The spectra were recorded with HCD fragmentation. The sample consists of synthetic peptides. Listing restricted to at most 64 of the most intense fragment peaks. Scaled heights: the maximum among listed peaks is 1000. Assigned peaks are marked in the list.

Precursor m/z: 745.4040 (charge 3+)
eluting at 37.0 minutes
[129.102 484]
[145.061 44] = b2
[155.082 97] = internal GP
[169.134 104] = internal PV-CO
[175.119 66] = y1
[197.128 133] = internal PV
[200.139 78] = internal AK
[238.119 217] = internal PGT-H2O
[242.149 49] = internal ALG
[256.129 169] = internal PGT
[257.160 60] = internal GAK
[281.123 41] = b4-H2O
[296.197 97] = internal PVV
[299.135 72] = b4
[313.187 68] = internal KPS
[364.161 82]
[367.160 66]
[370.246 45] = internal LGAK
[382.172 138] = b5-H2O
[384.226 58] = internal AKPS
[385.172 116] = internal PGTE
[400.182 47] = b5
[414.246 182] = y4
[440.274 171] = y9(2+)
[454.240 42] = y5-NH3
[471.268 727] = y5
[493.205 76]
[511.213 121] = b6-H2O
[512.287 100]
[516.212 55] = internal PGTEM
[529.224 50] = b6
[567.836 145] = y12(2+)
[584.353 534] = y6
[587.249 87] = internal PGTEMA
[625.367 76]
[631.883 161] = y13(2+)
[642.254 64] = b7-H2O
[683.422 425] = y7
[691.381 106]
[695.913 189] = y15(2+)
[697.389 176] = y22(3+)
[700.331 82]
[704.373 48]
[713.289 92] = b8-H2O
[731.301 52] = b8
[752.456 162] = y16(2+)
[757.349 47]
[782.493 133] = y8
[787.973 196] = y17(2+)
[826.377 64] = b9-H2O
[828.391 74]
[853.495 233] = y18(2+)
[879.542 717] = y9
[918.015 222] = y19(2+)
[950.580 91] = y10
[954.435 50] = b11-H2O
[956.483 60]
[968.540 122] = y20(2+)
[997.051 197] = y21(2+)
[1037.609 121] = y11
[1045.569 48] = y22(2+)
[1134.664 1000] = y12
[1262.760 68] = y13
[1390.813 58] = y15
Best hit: SGPGTEMALGAKPSAPVVLGPAAR (99%)
Modified residues: none
Chemical formula: C97H164N28O30S
Mass error: +0.6 ppm
Bond coverage: 19 of 23
Observed mass: 2233.190 Da